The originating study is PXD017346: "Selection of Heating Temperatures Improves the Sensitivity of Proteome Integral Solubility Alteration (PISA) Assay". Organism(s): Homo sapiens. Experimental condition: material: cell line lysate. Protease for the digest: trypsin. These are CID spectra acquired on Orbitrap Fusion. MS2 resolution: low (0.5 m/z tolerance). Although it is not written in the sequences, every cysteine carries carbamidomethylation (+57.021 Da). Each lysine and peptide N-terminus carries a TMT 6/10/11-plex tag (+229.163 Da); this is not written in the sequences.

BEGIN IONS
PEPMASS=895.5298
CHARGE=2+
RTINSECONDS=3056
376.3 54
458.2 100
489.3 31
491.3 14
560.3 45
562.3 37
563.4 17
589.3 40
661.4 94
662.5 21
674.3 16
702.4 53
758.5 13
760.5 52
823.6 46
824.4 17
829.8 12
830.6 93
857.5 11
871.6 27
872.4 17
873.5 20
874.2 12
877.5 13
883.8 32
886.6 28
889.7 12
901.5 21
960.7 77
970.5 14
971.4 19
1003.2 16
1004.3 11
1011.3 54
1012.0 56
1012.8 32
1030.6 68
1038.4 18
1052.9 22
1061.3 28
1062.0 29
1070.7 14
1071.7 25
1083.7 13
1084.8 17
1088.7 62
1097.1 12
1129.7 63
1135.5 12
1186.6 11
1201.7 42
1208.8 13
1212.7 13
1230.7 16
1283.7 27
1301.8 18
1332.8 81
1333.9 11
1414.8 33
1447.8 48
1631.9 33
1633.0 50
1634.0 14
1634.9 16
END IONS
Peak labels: y1+ 376.3, b2+ 458.2, y2+ 489.3, y3+ 560.3, b3+ 589.3, y4+ 661.4, y4+ isotope 662.5, b4+ 702.4, y5+ 760.5, b5+ 830.6, y6-H2O+ 871.6, y6-H2O+ isotope 872.4, a6+ 873.5, precursor-H2O++ 886.6, y6+ 889.7, b6+ 901.5, y7+ 960.7, b7+ 1030.6, y8-H2O+ 1070.7, y8-NH3+ 1071.7, y8+ 1088.7, b8+ 1129.7, y9+ 1201.7, b9-H2O+ 1212.7, b9+ 1230.7, b10-H2O+ 1283.7, b10+ 1301.8, y10+ 1332.8, y10+ isotope 1333.9, b11+ 1414.8, y11+ 1447.8
Match: IDMLQAEVTALK
Estimated confidence: 0.99
Theoretical neutral mass: 1789.0425 Da
Error: +1.4 ppm
Intensity explained: 64%
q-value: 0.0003
Source protein: Guanine nucleotide exchange factor for Rab-3A (RAB3IL1, Q8TBN0)
Location: 147-158
Species: Homo sapiens
Observed mass: 1789.045 Da
Order not fixed by the main ion series: none